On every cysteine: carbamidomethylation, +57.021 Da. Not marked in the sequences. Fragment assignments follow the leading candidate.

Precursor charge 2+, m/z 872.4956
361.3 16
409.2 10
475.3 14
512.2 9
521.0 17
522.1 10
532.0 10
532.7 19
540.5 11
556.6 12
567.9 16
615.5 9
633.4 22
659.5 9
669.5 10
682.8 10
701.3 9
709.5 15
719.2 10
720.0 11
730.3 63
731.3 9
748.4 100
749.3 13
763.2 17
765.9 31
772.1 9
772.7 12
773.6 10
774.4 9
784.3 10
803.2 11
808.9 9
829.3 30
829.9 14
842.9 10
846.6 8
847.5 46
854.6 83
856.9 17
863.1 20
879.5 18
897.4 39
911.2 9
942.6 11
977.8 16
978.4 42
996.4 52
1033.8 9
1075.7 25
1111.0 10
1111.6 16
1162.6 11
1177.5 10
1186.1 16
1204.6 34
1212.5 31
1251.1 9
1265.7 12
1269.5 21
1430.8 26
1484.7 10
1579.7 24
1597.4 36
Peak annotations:
  361.3 y3
  475.3 y4
  633.4 y6
  748.4 y7
  847.5 y8
  1075.7 y10
  1204.6 y11
  659.5 y12^2+
  1430.8 y13
  772.7 y14^2+
  829.3 y15^2+
  540.5 b5
  669.5 b6
  784.3 b7
  897.4 b8
  996.4 b9
  1111.6 b10
  1212.5 b11
  1484.7 b14
  730.3 y7-H2O
  942.6 y9-H2O
  409.2 b4-H2O
  879.5 b8-H2O
  731.3 y7-H2O 13C
  749.3 y7 13C
Call: SILLIEDIVDTGNTLK
Conf.: 0.99
Modified residues: none; Monoisotopic mass: 1742.9666 Da; Intensity explained: 50%; Backbone bonds with an ion: 14 of 15; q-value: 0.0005; Source protein: Hypoxanthine phosphoribosyltransferase (hpt, A0ABY6HFS5); Protein positions: 93-108; Precursor neutral mass: 1742.977 Da

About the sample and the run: Species listed for the study: Acetobacterium wieringae and Anaerotignum neopropionicum DSM 3847. The sample: strain: Acetobacterium wieringae strain JM + Anaerotignum neopropionicum DSM 3847; material: cell pellet; treatment: carbon monoxide with 20 mM acetate; medium: basal medium with 1 mM formate, 0.1 g/L yeast extract, 20 mM acetate, CO/N2/CO2 (50:30:20) headspace; time: day 15; extract: SDS lysate, in-gel trypsin digest; fraction: gel slice 3. Protease: trypsin. Mass spectrometer: LTQ Orbitrap. Fragmentation method: CID. Fragment tolerance: 0.5 m/z.